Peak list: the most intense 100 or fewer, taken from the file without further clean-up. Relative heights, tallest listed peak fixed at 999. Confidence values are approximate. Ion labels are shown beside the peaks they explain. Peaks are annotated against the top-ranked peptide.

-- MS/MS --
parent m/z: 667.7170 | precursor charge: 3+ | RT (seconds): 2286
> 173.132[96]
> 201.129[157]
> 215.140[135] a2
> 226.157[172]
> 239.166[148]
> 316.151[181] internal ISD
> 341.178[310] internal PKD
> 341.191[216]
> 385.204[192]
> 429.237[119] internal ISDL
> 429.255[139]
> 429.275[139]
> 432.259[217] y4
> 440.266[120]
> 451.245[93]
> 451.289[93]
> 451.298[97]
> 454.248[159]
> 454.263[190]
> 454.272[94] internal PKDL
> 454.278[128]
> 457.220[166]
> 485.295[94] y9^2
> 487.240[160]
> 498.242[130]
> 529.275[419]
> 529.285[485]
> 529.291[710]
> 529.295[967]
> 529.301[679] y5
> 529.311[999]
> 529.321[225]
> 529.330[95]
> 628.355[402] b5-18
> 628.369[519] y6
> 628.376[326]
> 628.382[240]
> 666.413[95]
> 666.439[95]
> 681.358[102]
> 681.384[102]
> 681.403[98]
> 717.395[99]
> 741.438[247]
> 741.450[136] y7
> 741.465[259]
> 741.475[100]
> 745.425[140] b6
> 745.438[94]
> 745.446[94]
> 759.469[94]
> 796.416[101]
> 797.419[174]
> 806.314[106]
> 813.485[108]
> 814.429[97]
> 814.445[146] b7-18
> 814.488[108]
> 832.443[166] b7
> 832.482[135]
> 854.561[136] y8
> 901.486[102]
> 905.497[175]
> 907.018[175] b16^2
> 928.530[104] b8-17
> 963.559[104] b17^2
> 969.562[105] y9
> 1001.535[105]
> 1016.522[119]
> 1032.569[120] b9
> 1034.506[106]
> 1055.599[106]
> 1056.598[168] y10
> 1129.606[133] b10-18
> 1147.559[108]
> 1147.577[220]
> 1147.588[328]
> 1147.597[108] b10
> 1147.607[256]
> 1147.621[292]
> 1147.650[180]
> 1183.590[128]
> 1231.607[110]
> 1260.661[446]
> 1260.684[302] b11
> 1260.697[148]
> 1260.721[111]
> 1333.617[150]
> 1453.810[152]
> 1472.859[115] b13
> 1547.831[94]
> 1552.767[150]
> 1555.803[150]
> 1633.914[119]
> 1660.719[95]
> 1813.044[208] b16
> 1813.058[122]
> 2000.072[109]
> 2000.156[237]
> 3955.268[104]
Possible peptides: {"IEQKFVSISDLLVPKDLG": "confident"}
Modified residues: none | Formula: C92H153N21O28 | Error: +4.9 ppm | Intensity explained: 27% | Backbone bonds with an ion: 11 of 17 | Source protein: Rab GDP dissociation inhibitor beta (GDI2, P50395) | Residues: 376-393 | Organism: Homo sapiens | Neutral mass: 2000.129 Da

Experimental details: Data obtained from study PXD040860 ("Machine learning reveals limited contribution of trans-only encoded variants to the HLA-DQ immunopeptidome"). The sample was taken from Homo sapiens. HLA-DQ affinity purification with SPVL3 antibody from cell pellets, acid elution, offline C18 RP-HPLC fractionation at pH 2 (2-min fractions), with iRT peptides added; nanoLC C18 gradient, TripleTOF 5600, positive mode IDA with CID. Conditions of this sample: run type: fraction series; strain: IHW09063; material: HLA-homozygous B lymphoblastoid cells; medium: RPMI with 15% fetal bovine serum and sodium pyruvate; extract: HLA-DQ-bound peptides (SPVL3 antibody affinity eluate); fraction: RP-HPLC fraction 25. The experiment did not involve protease digestion of the sample. Acquired on TripleTOF 5600.